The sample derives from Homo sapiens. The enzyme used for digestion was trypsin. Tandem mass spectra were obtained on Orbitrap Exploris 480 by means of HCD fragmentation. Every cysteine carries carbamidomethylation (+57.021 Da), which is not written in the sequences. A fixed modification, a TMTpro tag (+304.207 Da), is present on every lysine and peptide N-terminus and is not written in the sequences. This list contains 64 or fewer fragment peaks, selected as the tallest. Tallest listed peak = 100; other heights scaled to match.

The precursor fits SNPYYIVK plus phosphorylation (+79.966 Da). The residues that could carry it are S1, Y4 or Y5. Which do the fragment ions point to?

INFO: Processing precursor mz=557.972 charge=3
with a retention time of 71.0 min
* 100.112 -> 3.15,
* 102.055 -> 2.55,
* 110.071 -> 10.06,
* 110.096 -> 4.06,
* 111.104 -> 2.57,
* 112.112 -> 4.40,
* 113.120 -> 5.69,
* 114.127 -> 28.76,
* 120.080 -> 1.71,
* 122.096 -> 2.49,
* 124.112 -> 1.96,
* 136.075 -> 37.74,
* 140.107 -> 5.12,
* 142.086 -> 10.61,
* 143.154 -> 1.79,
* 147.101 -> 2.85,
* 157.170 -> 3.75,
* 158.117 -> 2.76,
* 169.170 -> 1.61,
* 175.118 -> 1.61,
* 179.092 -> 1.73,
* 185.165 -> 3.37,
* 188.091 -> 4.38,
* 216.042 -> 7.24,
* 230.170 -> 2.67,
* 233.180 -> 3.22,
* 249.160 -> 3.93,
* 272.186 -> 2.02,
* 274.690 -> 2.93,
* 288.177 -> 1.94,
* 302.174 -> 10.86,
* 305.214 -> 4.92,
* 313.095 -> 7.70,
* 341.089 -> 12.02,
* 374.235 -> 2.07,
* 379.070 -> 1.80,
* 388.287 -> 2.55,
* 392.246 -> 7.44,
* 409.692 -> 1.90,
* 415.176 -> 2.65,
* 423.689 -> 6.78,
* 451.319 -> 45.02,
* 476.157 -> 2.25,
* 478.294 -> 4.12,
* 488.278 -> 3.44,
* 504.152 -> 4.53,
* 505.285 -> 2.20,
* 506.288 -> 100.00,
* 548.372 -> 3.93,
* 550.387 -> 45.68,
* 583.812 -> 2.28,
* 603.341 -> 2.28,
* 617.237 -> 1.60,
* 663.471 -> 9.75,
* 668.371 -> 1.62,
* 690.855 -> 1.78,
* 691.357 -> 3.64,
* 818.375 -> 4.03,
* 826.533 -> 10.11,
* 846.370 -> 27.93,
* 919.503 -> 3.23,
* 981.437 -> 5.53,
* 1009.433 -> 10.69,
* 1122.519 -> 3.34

The modified site is Y4, giving SNPY[Phospho]YIVK. Supporting ion data: y4+ at 826.533 and b4+ at 846.370. Fit: Y4, not Y5. Checked against b1+ at 392.246, b2+ at 506.288 and b3+ at 603.341: Y4 fits, no fit for S1.

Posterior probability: 0.99
Matched peaks: [(451.319, "y1+"), (550.387, "y2+"), (663.471, "y3+"), (826.533, "y4+"), (583.812, "y6++"), (392.246, "b1+"), (506.288, "b2+"), (603.341, "b3+"), (846.370, "b4+"), (1009.433, "b5+"), (1122.519, "b6+"), (488.278, "b2-H2O+"), (478.294, "a2+"), (818.375, "a4+"), (981.437, "a5+"), (313.095, "int(PY[Phospho]-CO)"), (341.089, "int(PY[Phospho])"), (504.152, "int(PY[Phospho]Y)"), (617.237, "int(PY[Phospho]YI)"), (136.075, "Y immonium"), (216.042, "Y(ph) immonium"), (305.214, "intact tag")]